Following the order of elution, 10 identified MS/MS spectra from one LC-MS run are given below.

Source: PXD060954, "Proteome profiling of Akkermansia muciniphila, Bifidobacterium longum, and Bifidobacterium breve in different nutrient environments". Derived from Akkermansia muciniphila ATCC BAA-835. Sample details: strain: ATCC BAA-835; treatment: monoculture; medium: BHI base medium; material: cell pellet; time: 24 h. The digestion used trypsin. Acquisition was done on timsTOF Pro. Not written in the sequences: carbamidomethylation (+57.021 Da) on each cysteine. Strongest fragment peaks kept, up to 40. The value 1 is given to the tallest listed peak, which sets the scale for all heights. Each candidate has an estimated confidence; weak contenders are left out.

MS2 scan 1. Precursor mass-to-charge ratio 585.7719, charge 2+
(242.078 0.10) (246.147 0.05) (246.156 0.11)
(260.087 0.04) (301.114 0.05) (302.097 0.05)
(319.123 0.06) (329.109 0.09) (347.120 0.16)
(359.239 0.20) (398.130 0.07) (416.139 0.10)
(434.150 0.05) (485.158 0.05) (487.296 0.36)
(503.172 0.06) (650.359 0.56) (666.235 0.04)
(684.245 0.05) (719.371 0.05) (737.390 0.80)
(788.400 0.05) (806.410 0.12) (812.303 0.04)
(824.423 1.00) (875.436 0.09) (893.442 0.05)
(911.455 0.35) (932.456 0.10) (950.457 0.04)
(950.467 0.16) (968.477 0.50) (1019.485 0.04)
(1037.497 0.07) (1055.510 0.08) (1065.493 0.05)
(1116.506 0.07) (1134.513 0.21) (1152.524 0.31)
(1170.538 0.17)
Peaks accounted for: y2 +AR = 246.16, y3 +I = 359.24, y4 +Q = 487.30, y5 +Y = 650.36, y6 +S = 737.39, y7 +S = 824.42, y8 +S = 911.46, y9 +G = 968.48, y10 +S = 1055.51, b3 +DSG = 260.09, b4 +S = 347.12, b5 +S = 434.15, b7 +SY = 684.25, b8 +Q = 812.30, y7-H2O = 806.41, y8-H2O = 893.44, y9-H2O = 950.47, y10-H2O = 1037.50, b3-H2O = 242.08, b4-H2O = 329.11, b5-H2O = 416.14, b6-H2O = 503.17, b7-H2O = 666.24, a4 = 319.12, precursor = 1170.54
Call: DSGSSSYQIAR
P(correct): 99%
Chemical formula: C47H75N15O20
Precursor mass error: -1.7 ppm
Explained intensity: 81%
Protein match: Small ribosomal subunit protein uS15 (rpsO, B2UNB0)

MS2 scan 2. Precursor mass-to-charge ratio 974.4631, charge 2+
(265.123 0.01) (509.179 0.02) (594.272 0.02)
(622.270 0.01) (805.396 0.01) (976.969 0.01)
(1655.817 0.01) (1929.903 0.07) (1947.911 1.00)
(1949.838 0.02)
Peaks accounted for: y8 = 805.40, y15 = 1655.82, b4 = 509.18, b5 +I = 622.27, a2 = 265.12, precursor = 1947.91
Call: EYTDIKYETTDNGSIAK
P(correct): 90%
Chemical formula: C84H130N20O33
Precursor mass error: +0.4 ppm
Explained intensity: 90%
Protein match: 1,4-dihydroxy-2-naphthoyl-CoA synthase (menB, B2UMY4)

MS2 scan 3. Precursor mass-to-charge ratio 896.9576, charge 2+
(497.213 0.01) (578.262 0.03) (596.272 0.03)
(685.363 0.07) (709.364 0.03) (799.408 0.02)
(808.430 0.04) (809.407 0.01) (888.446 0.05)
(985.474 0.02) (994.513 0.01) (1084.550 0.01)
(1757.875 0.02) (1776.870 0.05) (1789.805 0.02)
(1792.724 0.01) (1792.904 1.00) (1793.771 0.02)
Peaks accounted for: y7 = 685.36, y8 +N = 799.41, y9 +W = 985.47, y10 +V = 1084.55, b5 = 497.21, b6 +V = 596.27, b7 +I = 709.36, b8 +V = 808.43, b9 +W = 994.51, b6-H2O = 578.26, precursor-NH3^2 = 888.45, precursor = 1792.90
Call: NHASSVIVWNPGQQGAK
P(correct): 90%
Chemical formula: C78H121N25O24
Precursor mass error: -0.5 ppm
Explained intensity: 91%
Protein match: Putative glucose-6-phosphate 1-epimerase (Amuc_1261, B2URK1)

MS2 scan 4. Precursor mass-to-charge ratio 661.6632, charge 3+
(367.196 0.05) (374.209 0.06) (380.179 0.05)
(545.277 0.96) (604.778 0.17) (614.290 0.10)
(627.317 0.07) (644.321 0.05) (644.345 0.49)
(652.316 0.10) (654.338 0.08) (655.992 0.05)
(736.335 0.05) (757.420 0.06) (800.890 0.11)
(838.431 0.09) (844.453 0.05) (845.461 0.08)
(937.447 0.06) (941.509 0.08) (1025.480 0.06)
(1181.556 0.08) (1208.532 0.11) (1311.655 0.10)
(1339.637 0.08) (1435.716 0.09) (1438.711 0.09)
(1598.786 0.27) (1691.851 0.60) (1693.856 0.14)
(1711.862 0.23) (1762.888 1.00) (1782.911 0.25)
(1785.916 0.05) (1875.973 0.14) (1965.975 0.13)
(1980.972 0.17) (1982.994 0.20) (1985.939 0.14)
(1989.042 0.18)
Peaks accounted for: y3 +AQR = 374.21, y5 +GN = 545.28, y6 +V = 644.35, y7 +L = 757.42, y8 +S = 844.45, y9 +P = 941.51, y13 = 1435.72, y14 +Y = 1598.79, y15 +L = 1711.86, y16 +A = 1782.91, b12 = 1339.64, b13 +V = 1438.71, y6-NH3 = 627.32, y15-H2O = 1693.86, b4-H2O = 367.20, b11-H2O = 1208.53, b11-H2O^2 = 604.78, a12 = 1311.66, precursor-NH3^3 = 655.99
Call: EAALYEHIDPSLVGNAQR
P(correct): 90%
Chemical formula: C86H135N25O29
Precursor mass error: -9.1 ppm
Explained intensity: 49%
Protein match: Citramalate synthase (Amuc_2039, B2UP78)

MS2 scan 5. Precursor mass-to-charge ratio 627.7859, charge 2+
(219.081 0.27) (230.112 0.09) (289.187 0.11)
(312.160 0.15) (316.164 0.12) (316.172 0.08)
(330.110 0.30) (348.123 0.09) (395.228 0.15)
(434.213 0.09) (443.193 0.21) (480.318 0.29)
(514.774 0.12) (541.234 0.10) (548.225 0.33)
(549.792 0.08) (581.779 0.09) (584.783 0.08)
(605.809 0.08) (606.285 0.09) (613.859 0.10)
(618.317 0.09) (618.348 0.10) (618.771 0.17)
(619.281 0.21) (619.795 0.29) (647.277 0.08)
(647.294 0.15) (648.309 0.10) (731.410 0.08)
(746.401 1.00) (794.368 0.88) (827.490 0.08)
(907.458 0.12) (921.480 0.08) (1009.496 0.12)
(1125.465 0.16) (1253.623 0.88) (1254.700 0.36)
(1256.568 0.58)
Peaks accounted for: y5 = 548.23, y6 +V = 647.29, y7 +F = 794.37, y8 +I = 907.46, b3 +DMT = 348.12, b3-H2O = 330.11, b4-H2O = 443.19, a2 = 219.08, precursor-H2O^2 = 618.77, precursor-NH3^2 = 619.28
Call: DMTIFVDDNGK
P(correct): 90%
Chemical formula: C53H83N13O20S
Precursor mass error: -2.0 ppm
Explained intensity: 32%
Protein match: Beta-glucanase (Amuc_0698, B2UQ00)

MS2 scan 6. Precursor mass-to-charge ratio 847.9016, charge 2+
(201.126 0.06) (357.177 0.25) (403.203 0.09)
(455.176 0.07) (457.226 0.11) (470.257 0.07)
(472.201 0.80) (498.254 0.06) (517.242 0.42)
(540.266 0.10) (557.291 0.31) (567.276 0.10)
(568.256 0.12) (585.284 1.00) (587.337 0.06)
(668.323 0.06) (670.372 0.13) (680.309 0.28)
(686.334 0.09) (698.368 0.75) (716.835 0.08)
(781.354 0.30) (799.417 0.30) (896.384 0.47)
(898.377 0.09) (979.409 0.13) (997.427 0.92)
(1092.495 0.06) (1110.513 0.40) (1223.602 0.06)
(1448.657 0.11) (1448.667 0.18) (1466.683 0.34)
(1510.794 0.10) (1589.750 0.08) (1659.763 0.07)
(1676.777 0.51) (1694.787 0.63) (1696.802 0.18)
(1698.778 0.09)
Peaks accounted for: y3 +NNR = 403.20, y4 +N = 517.24, y5 +Y = 680.31, y6 +T = 781.35, y7 +D = 896.38, y8 +T = 997.43, y9 +L = 1110.51, y10 +L = 1223.60, y12 +QD = 1466.68, b3 +DLQ = 357.18, b4 +D = 472.20, b5 +L = 585.28, b6 +L = 698.37, b7 +T = 799.42, y8-H2O = 979.41, y9-H2O = 1092.50, y12-H2O = 1448.67, b4-NH3 = 455.18, b5-H2O = 567.28, b5-NH3 = 568.26, a2 = 201.13, a5 = 557.29, a6 = 670.37, precursor = 1694.79, int(LQDL) = 470.26
Call: DLQDLLTDTYNNNR
P(correct): 99%
Chemical formula: C70H111N21O28
Precursor mass error: -1.2 ppm
Explained intensity: 82%
Protein match: RND efflux system, outer membrane lipoprotein, NodT family (Amuc_2043, B2UP82)

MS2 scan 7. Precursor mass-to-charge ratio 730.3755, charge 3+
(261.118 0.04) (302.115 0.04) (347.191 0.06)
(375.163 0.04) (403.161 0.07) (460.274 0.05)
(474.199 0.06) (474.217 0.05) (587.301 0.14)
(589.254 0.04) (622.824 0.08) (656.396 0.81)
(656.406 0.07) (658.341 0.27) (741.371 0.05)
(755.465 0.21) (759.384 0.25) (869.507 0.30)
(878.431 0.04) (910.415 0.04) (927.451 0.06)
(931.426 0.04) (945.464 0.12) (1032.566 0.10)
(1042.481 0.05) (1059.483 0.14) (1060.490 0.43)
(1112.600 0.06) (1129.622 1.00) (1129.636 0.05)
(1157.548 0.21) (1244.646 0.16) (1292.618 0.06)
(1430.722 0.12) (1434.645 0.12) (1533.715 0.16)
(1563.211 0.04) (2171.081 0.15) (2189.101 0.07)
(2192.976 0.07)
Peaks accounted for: y3 +AEK = 347.19, y4 +I = 460.27, y6 +PV = 656.40, y7 +V = 755.47, y8 +N = 869.51, y9 +Y = 1032.57, y10 +P = 1129.62, y11 +D = 1244.65, y11^2 = 622.82, y12 +W = 1430.72, b4 = 474.22, b5 +L = 587.30, b6 +A = 658.34, b7 +T = 759.38, b8 +W = 945.46, b9 +D = 1060.49, b10 +P = 1157.55, b12 +YN = 1434.65, b13 +V = 1533.72, y10-NH3 = 1112.60, b7-H2O = 741.37, b8-H2O = 927.45, b9-H2O = 1042.48, precursor = 2189.10, int(WD) = 302.12, int(PYN) = 375.16, int(TWD) = 403.16, int(ATWD) = 474.20
Call: KDETLATWDPYNVPVIAEK
P(correct): 99%
Chemical formula: C100H153N23O32
Precursor mass error: -0.2 ppm
Explained intensity: 87%
Protein match: DNA-directed RNA polymerase subunit beta' (rpoC, B2UQY1)

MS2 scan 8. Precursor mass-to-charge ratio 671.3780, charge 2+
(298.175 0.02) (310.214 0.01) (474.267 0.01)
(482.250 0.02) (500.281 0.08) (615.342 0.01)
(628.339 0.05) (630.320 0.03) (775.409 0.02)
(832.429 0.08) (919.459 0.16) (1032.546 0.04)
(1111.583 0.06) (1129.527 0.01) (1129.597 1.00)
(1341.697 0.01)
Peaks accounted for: y4 = 500.28, y5 +Q = 628.34, y6 +F = 775.41, y7 +G = 832.43, y8 +S = 919.46, y9 +L = 1032.55, y10 +P = 1129.60, b3 +LVP = 310.21, y10-H2O = 1111.58, int(PLS) = 298.18, int(PLSGFQ) = 630.32
Call: LVPLSGFQPLDR
P(correct): 99%
Chemical formula: C62H100N16O17
Precursor mass error: -2.8 ppm
Explained intensity: 96%
Protein match: UvrABC system protein A (Amuc_2176, B2UPV5)

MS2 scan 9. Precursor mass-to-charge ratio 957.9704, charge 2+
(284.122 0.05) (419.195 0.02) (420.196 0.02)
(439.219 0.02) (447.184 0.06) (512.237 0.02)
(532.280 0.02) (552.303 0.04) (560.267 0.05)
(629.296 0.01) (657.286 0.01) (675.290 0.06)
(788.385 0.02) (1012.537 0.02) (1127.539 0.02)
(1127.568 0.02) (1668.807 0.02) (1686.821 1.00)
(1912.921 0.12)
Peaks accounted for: y3 +EYK = 439.22, y4 +I = 552.30, y8 = 1012.54, y9 +D = 1127.57, y14 = 1686.82, b5 = 512.24, b7 +YI = 788.39, y14-H2O = 1668.81, b6-H2O = 657.29, int(PGE) = 284.12
Call: DIPGEYIDSPYIIEYK
P(correct): 90%
Chemical formula: C90H131N17O29
Precursor mass error: -1.9 ppm
Explained intensity: 76%
Protein match: Uncharacterized protein (Amuc_1144, B2UR85)

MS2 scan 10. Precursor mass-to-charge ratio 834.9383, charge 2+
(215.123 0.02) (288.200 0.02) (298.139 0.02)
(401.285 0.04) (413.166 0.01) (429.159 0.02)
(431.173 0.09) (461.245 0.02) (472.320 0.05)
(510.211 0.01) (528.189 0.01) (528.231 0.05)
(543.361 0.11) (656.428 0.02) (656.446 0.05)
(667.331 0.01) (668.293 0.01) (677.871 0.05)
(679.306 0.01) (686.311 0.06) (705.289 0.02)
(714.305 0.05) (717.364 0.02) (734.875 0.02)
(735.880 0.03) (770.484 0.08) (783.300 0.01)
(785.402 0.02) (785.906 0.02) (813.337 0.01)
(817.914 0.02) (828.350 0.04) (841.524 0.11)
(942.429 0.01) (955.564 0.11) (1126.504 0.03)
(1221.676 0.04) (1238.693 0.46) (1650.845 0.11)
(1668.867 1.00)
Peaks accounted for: y2 +IR = 288.20, y3 +I = 401.29, y4 +A = 472.32, y5 +A = 543.36, y6 +I = 656.45, y7 +N = 770.48, y8 +A = 841.52, y9 +N = 955.56, y11 +PW = 1238.69, y13^2 +DD = 734.88, y14^2 +T = 785.40, b4 = 431.17, b5 +P = 528.23, b6 +W = 714.31, b7 +N = 828.35, b10 +ANI = 1126.50, y11-NH3 = 1221.68, b3-H2O = 298.14, b4-H2O = 413.17, b5-H2O = 510.21, a6 = 686.31, precursor = 1668.87, int(TDDP) = 429.16, y14^2 isotope = 785.91
Call: VTDDPWNANIAAIIR
P(correct): 99%
Chemical formula: C74H117N21O23
Precursor mass error: -0.6 ppm
Explained intensity: 87%
Protein match: Phospholipid/glycerol acyltransferase (Amuc_0593, B2UPF3)